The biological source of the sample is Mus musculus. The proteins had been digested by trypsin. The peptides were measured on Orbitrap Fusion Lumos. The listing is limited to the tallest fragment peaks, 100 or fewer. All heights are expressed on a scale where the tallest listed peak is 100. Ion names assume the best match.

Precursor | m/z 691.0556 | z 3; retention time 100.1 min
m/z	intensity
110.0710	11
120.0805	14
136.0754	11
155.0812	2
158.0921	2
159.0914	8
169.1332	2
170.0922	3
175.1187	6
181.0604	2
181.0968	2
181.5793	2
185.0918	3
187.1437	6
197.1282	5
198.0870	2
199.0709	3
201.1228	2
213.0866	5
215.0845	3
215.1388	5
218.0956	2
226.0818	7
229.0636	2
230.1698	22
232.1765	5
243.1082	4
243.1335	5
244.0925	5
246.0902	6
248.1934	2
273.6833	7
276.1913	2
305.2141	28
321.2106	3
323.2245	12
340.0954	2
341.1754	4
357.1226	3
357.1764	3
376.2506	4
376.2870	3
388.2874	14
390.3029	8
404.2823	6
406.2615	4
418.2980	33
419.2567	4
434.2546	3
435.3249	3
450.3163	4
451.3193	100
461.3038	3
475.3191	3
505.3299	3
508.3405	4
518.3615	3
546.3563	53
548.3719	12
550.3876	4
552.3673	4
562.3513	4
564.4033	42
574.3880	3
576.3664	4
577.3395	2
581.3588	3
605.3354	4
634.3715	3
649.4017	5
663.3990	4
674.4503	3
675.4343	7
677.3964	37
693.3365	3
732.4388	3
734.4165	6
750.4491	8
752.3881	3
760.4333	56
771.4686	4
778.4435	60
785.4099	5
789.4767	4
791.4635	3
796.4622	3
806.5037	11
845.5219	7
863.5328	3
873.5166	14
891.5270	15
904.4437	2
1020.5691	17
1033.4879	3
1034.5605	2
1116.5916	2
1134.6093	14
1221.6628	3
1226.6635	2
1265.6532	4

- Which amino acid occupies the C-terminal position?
  Lysine, K.

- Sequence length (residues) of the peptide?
  Number of residues: 12.

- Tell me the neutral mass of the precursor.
  The calculation (m/z − 1.00728) × 3 returns 2070.145 Da.

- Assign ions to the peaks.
  y1 +K[TMTpro] at 451.32, y2 +L at 564.40, y4 +NQ at 806.50, b1 +[TMTpro]-L at 418.30, b2 +Q at 546.36, b3 +M at 677.40, b4 +T at 778.44, b5 +I at 891.53, b6 +E at 1020.57, b7 +N at 1134.61, b8 +M at 1265.65, y3-H2O at 674.45, y3-NH3 at 675.43, y4-NH3 at 789.48, y6-NH3 at 1034.56, b4-H2O at 760.43, b5-H2O at 873.52, a1 at 390.30, a2 at 518.36, a3 at 649.40, a4 at 750.45, a5 at 863.53, int. TI-CO at 187.14, int. TI-H2O at 197.13, int. TI at 215.14, int. NM-CO at 218.10, int. EN-H2O at 226.08, int. NQ at 243.11, int. IE at 243.13, int. EN at 244.09, int. NM at 246.09, int. IEN at 357.18, intact tag at 305.21

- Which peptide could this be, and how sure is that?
  [TMTpro]-LQMTIENMNQLK[TMTpro]
P(correct): 99%

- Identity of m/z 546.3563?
  m/z 546.3563 represents b2, namely the first 2 residues (LQ), charge 1+.

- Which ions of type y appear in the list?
  y1, y2 and y4.